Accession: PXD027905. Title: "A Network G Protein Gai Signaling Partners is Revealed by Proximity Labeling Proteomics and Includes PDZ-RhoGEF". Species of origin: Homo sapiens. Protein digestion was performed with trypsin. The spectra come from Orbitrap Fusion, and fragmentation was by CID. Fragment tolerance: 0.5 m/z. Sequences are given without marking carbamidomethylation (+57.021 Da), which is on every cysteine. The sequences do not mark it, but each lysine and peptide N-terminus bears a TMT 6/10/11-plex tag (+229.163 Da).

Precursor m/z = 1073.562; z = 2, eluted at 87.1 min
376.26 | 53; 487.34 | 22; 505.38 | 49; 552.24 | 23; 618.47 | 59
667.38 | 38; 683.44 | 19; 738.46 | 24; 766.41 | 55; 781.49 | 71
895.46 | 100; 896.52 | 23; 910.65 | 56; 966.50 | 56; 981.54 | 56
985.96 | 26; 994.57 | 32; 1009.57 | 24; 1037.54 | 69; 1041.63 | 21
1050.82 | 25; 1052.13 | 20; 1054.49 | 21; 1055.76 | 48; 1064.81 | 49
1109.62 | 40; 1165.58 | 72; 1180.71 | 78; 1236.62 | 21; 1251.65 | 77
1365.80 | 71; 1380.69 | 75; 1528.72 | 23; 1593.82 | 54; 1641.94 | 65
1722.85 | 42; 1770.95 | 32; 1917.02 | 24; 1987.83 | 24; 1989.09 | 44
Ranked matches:
#1 GHENVEAAQAEYIEK (confidence 99%)
Formula: C88[13C]8H150N22[15N]2O31; Share of listed intensity explained: 83%; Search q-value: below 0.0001; Protein match: Propionyl-CoA carboxylase beta chain, mitochondrial (PCCB, P05166); Position in protein: 475-489; Observed mass: 2145.109 Da; Residues whose order the peaks leave open: G1-H2
Fragment assignments:
m/z 376.26: y1
m/z 505.38: y2
m/z 618.47: y3
m/z 781.49: y4
m/z 910.65: y5
m/z 981.54: y6
m/z 1109.62: y7
m/z 1180.71: y8
m/z 1251.65: y9
m/z 1380.69: y10
m/z 1593.82: y12
m/z 1722.85: y13
m/z 667.38: b4
m/z 766.41: b5
m/z 895.46: b6
m/z 966.50: b7
m/z 1037.54: b8
m/z 1165.58: b9
m/z 1236.62: b10
m/z 1365.80: b11
m/z 683.44: b11(2+)
m/z 1528.72: b12
m/z 1641.94: b13
m/z 1770.95: b14
m/z 487.34: y2-18
m/z 738.46: a5
m/z 1009.57: a8
m/z 1064.81: precursor-18(2+)
m/z 896.52: b6 13C